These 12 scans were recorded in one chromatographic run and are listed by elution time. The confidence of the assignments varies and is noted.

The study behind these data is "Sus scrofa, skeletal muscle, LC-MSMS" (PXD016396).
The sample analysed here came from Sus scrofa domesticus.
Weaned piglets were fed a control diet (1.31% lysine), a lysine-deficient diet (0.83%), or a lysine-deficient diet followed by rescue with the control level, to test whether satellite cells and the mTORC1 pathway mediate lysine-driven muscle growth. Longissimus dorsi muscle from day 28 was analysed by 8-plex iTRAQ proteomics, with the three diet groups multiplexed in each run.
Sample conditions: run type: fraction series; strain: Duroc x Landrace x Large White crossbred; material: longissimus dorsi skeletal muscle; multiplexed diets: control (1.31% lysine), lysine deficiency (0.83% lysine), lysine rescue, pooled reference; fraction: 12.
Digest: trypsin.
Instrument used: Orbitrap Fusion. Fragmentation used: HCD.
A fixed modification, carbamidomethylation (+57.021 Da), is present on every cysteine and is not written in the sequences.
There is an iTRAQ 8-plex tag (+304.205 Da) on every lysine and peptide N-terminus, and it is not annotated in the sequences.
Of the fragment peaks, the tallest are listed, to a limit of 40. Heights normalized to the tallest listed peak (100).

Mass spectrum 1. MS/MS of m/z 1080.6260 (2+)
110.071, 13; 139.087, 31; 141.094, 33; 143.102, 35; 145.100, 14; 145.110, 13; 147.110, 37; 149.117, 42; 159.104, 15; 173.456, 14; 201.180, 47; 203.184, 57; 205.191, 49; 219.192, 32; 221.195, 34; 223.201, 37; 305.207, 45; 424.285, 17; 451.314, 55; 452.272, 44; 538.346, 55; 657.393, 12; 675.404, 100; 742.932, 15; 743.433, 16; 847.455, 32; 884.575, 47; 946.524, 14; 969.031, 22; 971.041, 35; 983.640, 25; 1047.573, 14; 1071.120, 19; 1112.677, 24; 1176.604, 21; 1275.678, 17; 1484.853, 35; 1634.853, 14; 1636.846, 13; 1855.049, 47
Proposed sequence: FKVETVGDHSK at M+1 (prob. 99%)
Elemental formula: C76[13C]21H159N24[15N]3O27 | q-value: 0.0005 | Observed mass: 2159.237 Da (M+1 peak)
Assignments:
110.071, 13 "immonium H"; 139.087, 31 "?"; 141.094, 33 "?"; 143.102, 35 "?"; 145.100, 14 "?"; 145.110, 13 "?"; 147.110, 37 "?"; 149.117, 42 "?"; 159.104, 15 "?"; 173.456, 14 "?"; 201.180, 47 "?"; 203.184, 57 "?"; 205.191, 49 "?"; 219.192, 32 "?"; 221.195, 34 "?"; 223.201, 37 "?"; 305.207, 45 "?"; 424.285, 17 "a1"; 451.314, 55 "y1"; 452.272, 44 "b1"; 538.346, 55 "y2"; 657.393, 12 "y3-H2O"; 675.404, 100 "y3"; 742.932, 15 "b8++"; 743.433, 16 "b8++ 13C"; 847.455, 32 "y5"; 884.575, 47 "b2"; 946.524, 14 "y6"; 969.031, 22 "?"; 971.041, 35 "?"; 983.640, 25 "b3"; 1047.573, 14 "y7"; 1071.120, 19 "prec-H2O++"; 1112.677, 24 "b4"; 1176.604, 21 "y8"; 1275.678, 17 "y9"; 1484.853, 35 "b8"; 1634.853, 14 "?"; 1636.846, 13 "?"; 1855.049, 47 "?"

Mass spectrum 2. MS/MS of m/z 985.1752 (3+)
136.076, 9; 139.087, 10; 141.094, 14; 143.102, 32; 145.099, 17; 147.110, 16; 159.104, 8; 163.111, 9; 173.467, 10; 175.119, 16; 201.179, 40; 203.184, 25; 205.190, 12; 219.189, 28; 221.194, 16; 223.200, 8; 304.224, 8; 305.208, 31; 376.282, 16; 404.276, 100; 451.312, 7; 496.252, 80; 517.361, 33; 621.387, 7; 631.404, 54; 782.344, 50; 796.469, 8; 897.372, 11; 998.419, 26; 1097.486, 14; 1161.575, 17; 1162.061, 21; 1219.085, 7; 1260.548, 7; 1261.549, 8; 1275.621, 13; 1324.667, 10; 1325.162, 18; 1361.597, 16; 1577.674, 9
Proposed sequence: VLNPSGAKTDTYVTDNGDGTYR at M+1 (prob. 99%)
Elemental formula: C113[13C]14H202N34[15N]2O44 | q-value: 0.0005 | Observed mass: 2952.504 Da (M+1 peak)
Assignments:
136.076, 9 "immonium Y"; 139.087, 10 "?"; 141.094, 14 "?"; 143.102, 32 "?"; 145.099, 17 "?"; 147.110, 16 "?"; 159.104, 8 "?"; 163.111, 9 "?"; 173.467, 10 "?"; 175.119, 16 "y1"; 201.179, 40 "?"; 203.184, 25 "?"; 205.190, 12 "?"; 219.189, 28 "?"; 221.194, 16 "?"; 223.200, 8 "?"; 304.224, 8 "?"; 305.208, 31 "?"; 376.282, 16 "?"; 404.276, 100 "?"; 451.312, 7 "?"; 496.252, 80 "y4"; 517.361, 33 "b2"; 621.387, 7 "?"; 631.404, 54 "b3"; 782.344, 50 "y7"; 796.469, 8 "b10++"; 897.372, 11 "y8"; 998.419, 26 "y9"; 1097.486, 14 "y10"; 1161.575, 17 "?"; 1162.061, 21 "?"; 1219.085, 7 "?"; 1260.548, 7 "y11"; 1261.549, 8 "y11 13C"; 1275.621, 13 "?"; 1324.667, 10 "?"; 1325.162, 18 "?"; 1361.597, 16 "y12"; 1577.674, 9 "y14"

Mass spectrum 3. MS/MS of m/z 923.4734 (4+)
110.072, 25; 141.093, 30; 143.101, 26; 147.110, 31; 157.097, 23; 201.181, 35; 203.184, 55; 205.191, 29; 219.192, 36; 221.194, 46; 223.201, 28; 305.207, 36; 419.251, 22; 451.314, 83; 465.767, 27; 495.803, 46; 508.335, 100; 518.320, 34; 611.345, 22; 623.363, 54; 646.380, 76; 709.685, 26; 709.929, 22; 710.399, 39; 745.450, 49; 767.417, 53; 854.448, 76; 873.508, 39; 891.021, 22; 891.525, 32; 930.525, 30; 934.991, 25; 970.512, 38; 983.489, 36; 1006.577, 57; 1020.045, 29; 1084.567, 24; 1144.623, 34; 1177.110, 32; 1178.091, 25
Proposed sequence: GGVQVQGVDVSSSLGHGAVEGQGPSLESGSN[+0.9840]GK at M+1 (prob. 90%)
Elemental formula: C140[13C]14H253N45[15N]2O57 | Observed mass: 3689.864 Da (M+1 peak)
Assignments:
110.072, 25 "immonium H"; 141.093, 30 "?"; 143.101, 26 "?"; 147.110, 31 "?"; 157.097, 23 "int. GV"; 201.181, 35 "?"; 203.184, 55 "?"; 205.191, 29 "?"; 219.192, 36 "?"; 221.194, 46 "?"; 223.201, 28 "?"; 305.207, 36 "?"; 419.251, 22 "b2"; 451.314, 83 "y1"; 465.767, 27 "?"; 495.803, 46 "?"; 508.335, 100 "y2"; 518.320, 34 "b3"; 611.345, 22 "?"; 623.363, 54 "y3"; 646.380, 76 "b4"; 709.685, 26 "?"; 709.929, 22 "?"; 710.399, 39 "y4"; 745.450, 49 "b5"; 767.417, 53 "y5"; 854.448, 76 "y6"; 873.508, 39 "b6"; 891.021, 22 "?"; 891.525, 32 "?"; 930.525, 30 "b7"; 934.991, 25 "b17++"; 970.512, 38 "b18++"; 983.489, 36 "y7"; 1006.577, 57 "?"; 1020.045, 29 "b19++"; 1084.567, 24 "b20++"; 1144.623, 34 "b9"; 1177.110, 32 "b22++"; 1178.091, 25 "?"

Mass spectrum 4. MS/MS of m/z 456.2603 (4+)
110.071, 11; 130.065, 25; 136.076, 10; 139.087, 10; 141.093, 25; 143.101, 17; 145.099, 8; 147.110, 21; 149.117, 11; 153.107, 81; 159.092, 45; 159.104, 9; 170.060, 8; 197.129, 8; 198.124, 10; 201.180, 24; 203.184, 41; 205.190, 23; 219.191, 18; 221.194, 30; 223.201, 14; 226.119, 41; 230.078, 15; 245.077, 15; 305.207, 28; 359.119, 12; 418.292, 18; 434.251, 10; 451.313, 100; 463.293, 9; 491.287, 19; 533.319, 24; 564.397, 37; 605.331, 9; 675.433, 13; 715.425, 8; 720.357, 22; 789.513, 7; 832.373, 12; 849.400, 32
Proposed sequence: WNDEIAPQIK (prob. 99%)
Elemental formula: C69[13C]14H132N20[15N]2O23 | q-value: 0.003 | Observed mass: 1821.012 Da
Assignments:
110.071, 11 "?"; 130.065, 25 "?"; 136.076, 10 "?"; 139.087, 10 "?"; 141.093, 25 "?"; 143.101, 17 "?"; 145.099, 8 "?"; 147.110, 21 "?"; 149.117, 11 "?"; 153.107, 81 "?"; 159.092, 45 "immonium W"; 159.104, 9 "?"; 170.060, 8 "?"; 197.129, 8 "?"; 198.124, 10 "?"; 201.180, 24 "?"; 203.184, 41 "?"; 205.190, 23 "?"; 219.191, 18 "?"; 221.194, 30 "?"; 223.201, 14 "?"; 226.119, 41 "?"; 230.078, 15 "?"; 245.077, 15 "?"; 305.207, 28 "?"; 359.119, 12 "int. NDE"; 418.292, 18 "?"; 434.251, 10 "?"; 451.313, 100 "y1"; 463.293, 9 "a1"; 491.287, 19 "b1"; 533.319, 24 "?"; 564.397, 37 "y2"; 605.331, 9 "b2"; 675.433, 13 "y3-NH3"; 715.425, 8 "?"; 720.357, 22 "b3"; 789.513, 7 "y4"; 832.373, 12 "b4-NH3"; 849.400, 32 "b4"

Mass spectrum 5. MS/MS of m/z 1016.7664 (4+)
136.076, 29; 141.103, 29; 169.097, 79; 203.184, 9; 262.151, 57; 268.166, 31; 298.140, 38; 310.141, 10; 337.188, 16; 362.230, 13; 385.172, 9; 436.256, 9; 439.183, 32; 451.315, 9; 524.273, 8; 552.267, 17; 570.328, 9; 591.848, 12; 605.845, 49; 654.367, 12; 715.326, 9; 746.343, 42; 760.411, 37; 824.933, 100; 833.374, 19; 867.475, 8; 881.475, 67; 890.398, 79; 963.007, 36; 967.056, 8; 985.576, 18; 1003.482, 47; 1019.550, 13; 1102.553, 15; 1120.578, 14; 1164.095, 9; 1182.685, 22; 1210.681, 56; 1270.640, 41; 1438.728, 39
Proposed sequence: GPTRPTAPGAPPDEIYLSDSPAEPAPAVLGSPSQGDSR at M+2 (prob. 99%)
Elemental formula: C169[13C]7H277N48[15N]O61 | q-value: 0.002 | Observed mass: 4063.036 Da (M+2 peak)
Assignments:
136.076, 29 "immonium Y"; 141.103, 29 "int. AP-CO"; 169.097, 79 "int. AP"; 203.184, 9 "?"; 262.151, 57 "y2"; 268.166, 31 "int. PAV"; 298.140, 38 "int. PAE"; 310.141, 10 "int. PPD"; 337.188, 16 "int. PAPA"; 362.230, 13 "?"; 385.172, 9 "int. SPAE"; 436.256, 9 "int. PAPAV"; 439.183, 32 "int. PPDE"; 451.315, 9 "?"; 524.273, 8 "?"; 552.267, 17 "int. PPDEI"; 570.328, 9 "b9++"; 591.848, 12 "?"; 605.845, 49 "b10++"; 654.367, 12 "b11++"; 715.326, 9 "int. PPDEIY"; 746.343, 42 "y7"; 760.411, 37 "b13++"; 824.933, 100 "b14++"; 833.374, 19 "y8"; 867.475, 8 "?"; 881.475, 67 "b15++"; 890.398, 79 "y9"; 963.007, 36 "b16++"; 967.056, 8 "?"; 985.576, 18 "b7"; 1003.482, 47 "y10"; 1019.550, 13 "b17++"; 1102.553, 15 "y11"; 1120.578, 14 "b19++"; 1164.095, 9 "b20++"; 1182.685, 22 "a10"; 1210.681, 56 "b10"; 1270.640, 41 "y13"; 1438.728, 39 "y15"

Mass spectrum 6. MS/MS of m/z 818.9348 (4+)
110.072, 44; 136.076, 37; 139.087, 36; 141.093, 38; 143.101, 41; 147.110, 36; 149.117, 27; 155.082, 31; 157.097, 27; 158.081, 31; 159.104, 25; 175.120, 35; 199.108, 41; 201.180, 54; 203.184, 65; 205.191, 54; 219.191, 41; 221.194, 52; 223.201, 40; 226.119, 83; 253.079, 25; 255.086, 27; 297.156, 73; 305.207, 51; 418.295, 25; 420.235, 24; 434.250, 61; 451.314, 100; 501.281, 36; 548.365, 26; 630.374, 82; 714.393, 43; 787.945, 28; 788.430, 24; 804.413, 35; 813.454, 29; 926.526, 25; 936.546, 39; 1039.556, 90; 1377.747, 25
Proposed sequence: EPVPAQLNGATEPGAASPQLPEAQLPQTR at M+1 (prob. 70%); alternatively EPVPAQLN[+0.9840]GATEPGAASPQLPEAQLPQTR (prob. 20%)
The extra dalton could be deamidation or an isotope peak.
Observed mass: 3271.710 Da (M+1 peak)
Assignments, taking the likeliest candidate:
110.072, 44 "?"; 136.076, 37 "?"; 139.087, 36 "?"; 141.093, 38 "?"; 143.101, 41 "?"; 147.110, 36 "?"; 149.117, 27 "?"; 155.082, 31 "?"; 157.097, 27 "?"; 158.081, 31 "?"; 159.104, 25 "?"; 175.120, 35 "y1"; 199.108, 41 "?"; 201.180, 54 "?"; 203.184, 65 "?"; 205.191, 54 "?"; 219.191, 41 "?"; 221.194, 52 "?"; 223.201, 40 "?"; 226.119, 83 "int. PGA"; 253.079, 25 "?"; 255.086, 27 "?"; 297.156, 73 "int. PAQ"; 305.207, 51 "?"; 418.295, 25 "?"; 420.235, 24 "?"; 434.250, 61 "b1"; 451.314, 100 "?"; 501.281, 36 "y4"; 548.365, 26 "?"; 630.374, 82 "b3"; 714.393, 43 "?"; 787.945, 28 "?"; 788.430, 24 "?"; 804.413, 35 "?"; 813.454, 29 "y7"; 926.526, 25 "b6"; 936.546, 39 "?"; 1039.556, 90 "y9"; 1377.747, 25 "y12"

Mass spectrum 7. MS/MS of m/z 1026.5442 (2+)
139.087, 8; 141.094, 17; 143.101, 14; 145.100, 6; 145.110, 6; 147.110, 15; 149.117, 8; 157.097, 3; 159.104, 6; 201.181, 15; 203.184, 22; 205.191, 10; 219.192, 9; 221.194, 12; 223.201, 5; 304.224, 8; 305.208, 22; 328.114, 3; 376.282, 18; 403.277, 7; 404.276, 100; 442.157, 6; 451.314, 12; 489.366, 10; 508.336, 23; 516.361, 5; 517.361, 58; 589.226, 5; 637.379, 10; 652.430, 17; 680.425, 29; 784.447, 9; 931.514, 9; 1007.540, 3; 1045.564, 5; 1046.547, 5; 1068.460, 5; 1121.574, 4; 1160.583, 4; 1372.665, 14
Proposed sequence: VLYPN[+0.9840]DNFFEGK (prob. 60%); alternatively VLYPNDN[+0.9840]FFEGK (prob. 35%)
Positional isomers that this scan does not fully resolve.
Observed mass: 2051.074 Da
Assignments, taking the likeliest candidate:
139.087, 8 "?"; 141.094, 17 "?"; 143.101, 14 "?"; 145.100, 6 "?"; 145.110, 6 "?"; 147.110, 15 "?"; 149.117, 8 "?"; 157.097, 3 "?"; 159.104, 6 "?"; 201.181, 15 "?"; 203.184, 22 "?"; 205.191, 10 "?"; 219.192, 9 "?"; 221.194, 12 "?"; 223.201, 5 "?"; 304.224, 8 "?"; 305.208, 22 "?"; 328.114, 3 "int. PN[+0.9840]D"; 376.282, 18 "a1"; 403.277, 7 "?"; 404.276, 100 "b1"; 442.157, 6 "int. PN[+0.9840]DN"; 451.314, 12 "y1"; 489.366, 10 "a2"; 508.336, 23 "y2"; 516.361, 5 "?"; 517.361, 58 "b2"; 589.226, 5 "int. PN[+0.9840]DNF"; 637.379, 10 "y3"; 652.430, 17 "a3"; 680.425, 29 "b3"; 784.447, 9 "y4"; 931.514, 9 "y5"; 1007.540, 3 "b6"; 1045.564, 5 "y6"; 1046.547, 5 "?"; 1068.460, 5 "?"; 1121.574, 4 "b7"; 1160.583, 4 "y7"; 1372.665, 14 "y9"

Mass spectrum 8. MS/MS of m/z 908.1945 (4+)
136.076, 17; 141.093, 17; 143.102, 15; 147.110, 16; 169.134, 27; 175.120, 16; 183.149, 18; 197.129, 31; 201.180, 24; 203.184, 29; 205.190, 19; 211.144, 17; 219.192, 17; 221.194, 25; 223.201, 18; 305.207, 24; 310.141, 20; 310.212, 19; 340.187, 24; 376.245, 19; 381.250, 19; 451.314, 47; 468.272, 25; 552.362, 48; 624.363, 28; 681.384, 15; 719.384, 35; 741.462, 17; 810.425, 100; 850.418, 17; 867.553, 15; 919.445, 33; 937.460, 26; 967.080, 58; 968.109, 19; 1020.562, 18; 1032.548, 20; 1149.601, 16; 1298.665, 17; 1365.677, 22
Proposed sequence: ALDDMSVEEQGTLALQCEVSDHQAHVVWR at M+2 (prob. 60%)
Observed mass: 3628.749 Da (M+2 peak)
Assignments:
136.076, 17 "?"; 141.093, 17 "?"; 143.102, 15 "?"; 147.110, 16 "?"; 169.134, 27 "?"; 175.120, 16 "y1"; 183.149, 18 "?"; 197.129, 31 "?"; 201.180, 24 "?"; 203.184, 29 "?"; 205.190, 19 "?"; 211.144, 17 "?"; 219.192, 17 "?"; 221.194, 25 "?"; 223.201, 18 "?"; 305.207, 24 "?"; 310.141, 20 "?"; 310.212, 19 "?"; 340.187, 24 "y5-NH3++"; 376.245, 19 "b1"; 381.250, 19 "?"; 451.314, 47 "?"; 468.272, 25 "?"; 552.362, 48 "?"; 624.363, 28 "?"; 681.384, 15 "?"; 719.384, 35 "b4"; 741.462, 17 "?"; 810.425, 100 "?"; 850.418, 17 "b5"; 867.553, 15 "?"; 919.445, 33 "b6-H2O"; 937.460, 26 "b6"; 967.080, 58 "?"; 968.109, 19 "?"; 1020.562, 18 "?"; 1032.548, 20 "y8"; 1149.601, 16 "?"; 1298.665, 17 "?"; 1365.677, 22 "?"

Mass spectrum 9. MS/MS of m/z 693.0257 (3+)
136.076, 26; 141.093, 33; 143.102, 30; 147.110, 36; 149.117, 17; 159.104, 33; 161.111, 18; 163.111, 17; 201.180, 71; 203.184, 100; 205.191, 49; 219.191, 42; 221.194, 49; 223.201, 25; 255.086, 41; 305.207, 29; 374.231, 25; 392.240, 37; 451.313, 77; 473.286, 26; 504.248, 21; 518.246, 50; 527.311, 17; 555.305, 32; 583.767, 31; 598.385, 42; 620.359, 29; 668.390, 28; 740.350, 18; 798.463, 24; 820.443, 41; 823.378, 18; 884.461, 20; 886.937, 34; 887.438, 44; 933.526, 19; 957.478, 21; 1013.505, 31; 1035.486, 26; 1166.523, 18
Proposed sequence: SYLSEEMIAEFK with a sodium ion in place of a proton (+21.982 Da); the site is not settled (prob. 90%)
Observed mass: 2076.055 Da
Assignments:
136.076, 26 "immonium Y"; 141.093, 33 "?"; 143.102, 30 "?"; 147.110, 36 "?"; 149.117, 17 "?"; 159.104, 33 "?"; 161.111, 18 "?"; 163.111, 17 "?"; 201.180, 71 "?"; 203.184, 100 "?"; 205.191, 49 "?"; 219.191, 42 "?"; 221.194, 49 "?"; 223.201, 25 "?"; 255.086, 41 "?"; 305.207, 29 "?"; 374.231, 25 "?"; 392.240, 37 "b1"; 451.313, 77 "y1"; 473.286, 26 "?"; 504.248, 21 "?"; 518.246, 50 "?"; 527.311, 17 "a2"; 555.305, 32 "b2"; 583.767, 31 "?"; 598.385, 42 "y2"; 620.359, 29 "?"; 668.390, 28 "b3"; 740.350, 18 "?"; 798.463, 24 "y4"; 820.443, 41 "?"; 823.378, 18 "?"; 884.461, 20 "?"; 886.937, 34 "?"; 887.438, 44 "?"; 933.526, 19 "?"; 957.478, 21 "?"; 1013.505, 31 "?"; 1035.486, 26 "b6"; 1166.523, 18 "b7"

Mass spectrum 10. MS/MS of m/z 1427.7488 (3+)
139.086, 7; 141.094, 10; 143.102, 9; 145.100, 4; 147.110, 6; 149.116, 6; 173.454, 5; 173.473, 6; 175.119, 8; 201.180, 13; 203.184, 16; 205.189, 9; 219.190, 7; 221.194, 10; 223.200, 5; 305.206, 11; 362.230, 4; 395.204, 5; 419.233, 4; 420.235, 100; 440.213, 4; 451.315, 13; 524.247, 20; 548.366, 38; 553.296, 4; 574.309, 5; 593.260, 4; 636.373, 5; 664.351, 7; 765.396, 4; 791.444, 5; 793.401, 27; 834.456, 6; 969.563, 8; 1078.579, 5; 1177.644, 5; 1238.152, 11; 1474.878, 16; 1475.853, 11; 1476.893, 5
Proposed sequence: DPFEPPDAPDKPIVEEVTSNSMVVTWNEPK at M+1 (prob. 85%); alternatively DPFEPPDAPDKPIVEEVTSN[+0.9840]SMVVTWNEPK (prob. 5%)
The extra dalton could be deamidation or an isotope peak.
Elemental formula: C171[13C]21H299N44[15N]3O60S | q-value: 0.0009 | Observed mass: 4280.225 Da (M+1 peak)
Assignments, taking the likeliest candidate:
139.086, 7 "?"; 141.094, 10 "?"; 143.102, 9 "?"; 145.100, 4 "?"; 147.110, 6 "?"; 149.116, 6 "?"; 173.454, 5 "?"; 173.473, 6 "?"; 175.119, 8 "?"; 201.180, 13 "?"; 203.184, 16 "?"; 205.189, 9 "?"; 219.190, 7 "?"; 221.194, 10 "?"; 223.200, 5 "?"; 305.206, 11 "?"; 362.230, 4 "?"; 395.204, 5 "?"; 419.233, 4 "?"; 420.235, 100 "b1"; 440.213, 4 "?"; 451.315, 13 "y1"; 524.247, 20 "?"; 548.366, 38 "y2"; 553.296, 4 "?"; 574.309, 5 "?"; 593.260, 4 "?"; 636.373, 5 "a3"; 664.351, 7 "b3"; 765.396, 4 "?"; 791.444, 5 "y4"; 793.401, 27 "b4"; 834.456, 6 "?"; 969.563, 8 "?"; 1078.579, 5 "y6"; 1177.644, 5 "y7"; 1238.152, 11 "?"; 1474.878, 16 "?"; 1475.853, 11 "?"; 1476.893, 5 "?"

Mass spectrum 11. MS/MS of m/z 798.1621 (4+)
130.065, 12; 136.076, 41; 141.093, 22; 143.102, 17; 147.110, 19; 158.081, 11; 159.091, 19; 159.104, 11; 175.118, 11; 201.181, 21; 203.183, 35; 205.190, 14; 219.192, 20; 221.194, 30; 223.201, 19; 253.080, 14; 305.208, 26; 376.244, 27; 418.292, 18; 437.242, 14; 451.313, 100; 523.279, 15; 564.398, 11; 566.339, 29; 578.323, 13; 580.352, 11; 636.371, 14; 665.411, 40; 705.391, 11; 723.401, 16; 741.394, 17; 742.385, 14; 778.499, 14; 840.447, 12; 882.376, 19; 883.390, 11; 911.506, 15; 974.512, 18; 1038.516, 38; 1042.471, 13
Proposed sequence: AM[+15.9949]LSWEPPLEDGGSEITNYIVDK at M+1 (prob. 85%)
Elemental formula: C128[13C]14H222N32[15N]2O46S | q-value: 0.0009 | Observed mass: 3188.619 Da (M+1 peak)
Assignments:
130.065, 12 "?"; 136.076, 41 "immonium Y"; 141.093, 22 "?"; 143.102, 17 "?"; 147.110, 19 "?"; 158.081, 11 "?"; 159.091, 19 "immonium W"; 159.104, 11 "?"; 175.118, 11 "?"; 201.181, 21 "?"; 203.183, 35 "?"; 205.190, 14 "?"; 219.192, 20 "?"; 221.194, 30 "?"; 223.201, 19 "?"; 253.080, 14 "?"; 305.208, 26 "?"; 376.244, 27 "b1"; 418.292, 18 "?"; 437.242, 14 "?"; 451.313, 100 "y1"; 523.279, 15 "b2"; 564.398, 11 "?"; 566.339, 29 "y2"; 578.323, 13 "?"; 580.352, 11 "?"; 636.371, 14 "b3"; 665.411, 40 "y3"; 705.391, 11 "b4-H2O"; 723.401, 16 "b4"; 741.394, 17 "?"; 742.385, 14 "?"; 778.499, 14 "y4"; 840.447, 12 "?"; 882.376, 19 "?"; 883.390, 11 "?"; 911.506, 15 "?"; 974.512, 18 "b6-CH4SO"; 1038.516, 38 "b6"; 1042.471, 13 "?"

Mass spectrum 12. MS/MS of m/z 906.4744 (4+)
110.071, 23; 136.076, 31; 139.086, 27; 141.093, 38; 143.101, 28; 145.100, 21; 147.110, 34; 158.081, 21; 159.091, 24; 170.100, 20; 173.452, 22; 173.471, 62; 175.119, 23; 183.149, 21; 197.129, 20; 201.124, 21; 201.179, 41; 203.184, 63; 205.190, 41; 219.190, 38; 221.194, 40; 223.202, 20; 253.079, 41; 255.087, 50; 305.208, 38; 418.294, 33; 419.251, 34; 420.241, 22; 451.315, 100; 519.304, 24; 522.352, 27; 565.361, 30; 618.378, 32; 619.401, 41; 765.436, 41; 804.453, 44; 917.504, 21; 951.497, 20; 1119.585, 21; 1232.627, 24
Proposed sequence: DVVWPTETDVSLAENMVLPTETEAAPAK at M+1 (prob. 85%)
Elemental formula: C146[13C]14H257N37[15N]2O53S | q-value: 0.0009 | Observed mass: 3621.868 Da (M+1 peak)
Assignments:
110.071, 23 "?"; 136.076, 31 "?"; 139.086, 27 "?"; 141.093, 38 "?"; 143.101, 28 "?"; 145.100, 21 "?"; 147.110, 34 "?"; 158.081, 21 "?"; 159.091, 24 "immonium W"; 170.100, 20 "?"; 173.452, 22 "?"; 173.471, 62 "?"; 175.119, 23 "?"; 183.149, 21 "?"; 197.129, 20 "?"; 201.124, 21 "?"; 201.179, 41 "?"; 203.184, 63 "?"; 205.190, 41 "?"; 219.190, 38 "?"; 221.194, 40 "?"; 223.202, 20 "?"; 253.079, 41 "?"; 255.087, 50 "?"; 305.208, 38 "tag ion"; 418.294, 33 "?"; 419.251, 34 "?"; 420.241, 22 "b1"; 451.315, 100 "y1"; 519.304, 24 "b2"; 522.352, 27 "y2"; 565.361, 30 "?"; 618.378, 32 "b3"; 619.401, 41 "y3"; 765.436, 41 "?"; 804.453, 44 "b4"; 917.504, 21 "?"; 951.497, 20 "?"; 1119.585, 21 "?"; 1232.627, 24 "b8"